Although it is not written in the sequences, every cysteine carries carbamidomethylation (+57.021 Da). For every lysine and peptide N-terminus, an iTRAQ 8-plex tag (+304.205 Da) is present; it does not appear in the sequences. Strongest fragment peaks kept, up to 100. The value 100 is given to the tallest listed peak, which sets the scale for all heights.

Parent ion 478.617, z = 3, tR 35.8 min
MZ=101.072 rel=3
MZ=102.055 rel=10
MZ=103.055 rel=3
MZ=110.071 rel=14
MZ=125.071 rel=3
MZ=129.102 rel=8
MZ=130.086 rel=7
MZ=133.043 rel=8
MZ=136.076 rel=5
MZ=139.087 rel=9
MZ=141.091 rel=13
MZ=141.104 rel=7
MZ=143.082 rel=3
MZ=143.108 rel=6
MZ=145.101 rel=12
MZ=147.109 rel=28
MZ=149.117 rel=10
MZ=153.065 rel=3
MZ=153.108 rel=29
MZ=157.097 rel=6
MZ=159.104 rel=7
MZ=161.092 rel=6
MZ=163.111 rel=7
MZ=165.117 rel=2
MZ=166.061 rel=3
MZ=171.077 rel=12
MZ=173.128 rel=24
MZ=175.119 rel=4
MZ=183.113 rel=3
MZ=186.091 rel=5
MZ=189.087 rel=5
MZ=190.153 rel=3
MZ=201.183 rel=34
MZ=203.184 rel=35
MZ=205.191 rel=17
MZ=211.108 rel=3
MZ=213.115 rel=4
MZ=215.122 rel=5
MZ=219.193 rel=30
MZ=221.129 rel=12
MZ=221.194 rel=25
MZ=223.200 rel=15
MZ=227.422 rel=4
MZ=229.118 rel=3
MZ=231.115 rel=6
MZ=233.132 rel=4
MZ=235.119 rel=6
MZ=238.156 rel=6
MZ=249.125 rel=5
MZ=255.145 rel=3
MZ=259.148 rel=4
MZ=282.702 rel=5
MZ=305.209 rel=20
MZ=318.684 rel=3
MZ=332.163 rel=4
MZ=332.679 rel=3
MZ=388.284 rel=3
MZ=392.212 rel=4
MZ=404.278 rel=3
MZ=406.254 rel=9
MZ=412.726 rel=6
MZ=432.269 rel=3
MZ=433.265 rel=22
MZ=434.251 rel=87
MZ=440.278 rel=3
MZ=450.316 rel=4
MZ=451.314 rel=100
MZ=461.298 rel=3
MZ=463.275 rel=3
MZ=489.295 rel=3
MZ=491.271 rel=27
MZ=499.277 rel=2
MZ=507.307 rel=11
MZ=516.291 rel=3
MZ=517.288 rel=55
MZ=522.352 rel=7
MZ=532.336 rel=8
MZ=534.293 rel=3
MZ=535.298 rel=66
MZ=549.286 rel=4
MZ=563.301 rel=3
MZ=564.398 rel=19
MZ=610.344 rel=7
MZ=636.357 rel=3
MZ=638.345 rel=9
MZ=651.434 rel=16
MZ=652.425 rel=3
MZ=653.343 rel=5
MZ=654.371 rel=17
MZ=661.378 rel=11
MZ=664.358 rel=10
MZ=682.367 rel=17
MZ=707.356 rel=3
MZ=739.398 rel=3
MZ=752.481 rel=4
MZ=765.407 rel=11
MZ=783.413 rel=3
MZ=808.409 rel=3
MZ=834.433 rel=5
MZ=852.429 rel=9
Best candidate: ETFTSLK
How sure: almost certain
Not ruled out: none found
Mods: only the fixed ones
Calculated mass: 1432.8387 Da
Bond coverage: 6 of 6
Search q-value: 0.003
Source protein: Caspase-3 (CASP3, H9B8T7)
Protein's organism: Capra hircus
Order not fixed by the main ion series: none
Fragment annotation: 451.314 is y1 | 564.398 is y2 | 282.702 is y2^2+ | 651.434 is y3 | 752.481 is y4 | 434.251 is b1 | 535.298 is b2 | 682.367 is b3 | 783.413 is b4 | 517.288 is b2-H2O | 664.358 is b3-H2O | 765.407 is b4-H2O | 852.429 is b5-H2O | 406.254 is a1 | 507.307 is a2 | 654.371 is a3 | 102.055 is imm(E) | 305.209 is intact tag

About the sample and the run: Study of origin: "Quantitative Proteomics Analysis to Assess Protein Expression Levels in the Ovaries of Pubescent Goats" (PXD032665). Sample species: Capra hircus. Sample details: strain: Anhui white goat; material: ovary; itraq mix: prepubertal and pubertal ovaries. The protease here was trypsin. The instrument was Q Exactive HF.